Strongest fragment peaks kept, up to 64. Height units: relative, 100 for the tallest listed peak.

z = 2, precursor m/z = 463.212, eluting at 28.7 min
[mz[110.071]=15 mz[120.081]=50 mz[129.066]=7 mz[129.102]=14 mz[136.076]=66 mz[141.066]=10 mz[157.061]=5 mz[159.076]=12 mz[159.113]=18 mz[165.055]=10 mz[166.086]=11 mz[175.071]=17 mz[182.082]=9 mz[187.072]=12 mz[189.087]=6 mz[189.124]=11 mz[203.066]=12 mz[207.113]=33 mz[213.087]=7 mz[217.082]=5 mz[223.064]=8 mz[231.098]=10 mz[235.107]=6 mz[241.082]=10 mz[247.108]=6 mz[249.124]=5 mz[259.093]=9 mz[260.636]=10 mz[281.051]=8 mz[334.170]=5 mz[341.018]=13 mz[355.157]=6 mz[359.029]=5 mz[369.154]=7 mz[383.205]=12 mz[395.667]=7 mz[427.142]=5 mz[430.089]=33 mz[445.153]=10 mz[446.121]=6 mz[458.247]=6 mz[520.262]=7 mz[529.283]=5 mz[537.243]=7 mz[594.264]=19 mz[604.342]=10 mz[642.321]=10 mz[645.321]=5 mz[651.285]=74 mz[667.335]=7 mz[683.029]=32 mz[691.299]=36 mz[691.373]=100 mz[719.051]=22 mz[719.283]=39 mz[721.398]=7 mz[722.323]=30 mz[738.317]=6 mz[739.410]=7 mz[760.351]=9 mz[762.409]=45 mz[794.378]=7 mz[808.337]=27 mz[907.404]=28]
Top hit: EEFHGHAV
Confidence: 0.99
PTMs: none
Chemical formula: C41H56N12O13
Intensity explained: 21%
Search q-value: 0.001
Protein's organism: Homo sapiens
Precursor neutral mass: 924.409 Da
Fragment matches: y2+ = 189.12, y4+ = 383.21, y5+ = 520.26, y5++ = 260.64, y6+ = 667.34, y6++ = 334.17, b2+ = 259.09, b6++ = 369.15, b7+ = 808.34, b2-H2O+ = 241.08, b6-H2O+ = 719.28, b7-H2O++ = 395.67, a2+ = 231.10, imm. H = 110.07, imm. F = 120.08

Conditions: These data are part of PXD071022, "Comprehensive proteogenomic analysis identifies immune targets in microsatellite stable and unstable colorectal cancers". This sample is of Homo sapiens origin. No protease step here; the peptides were measured undigested. Measured on Orbitrap Ascend.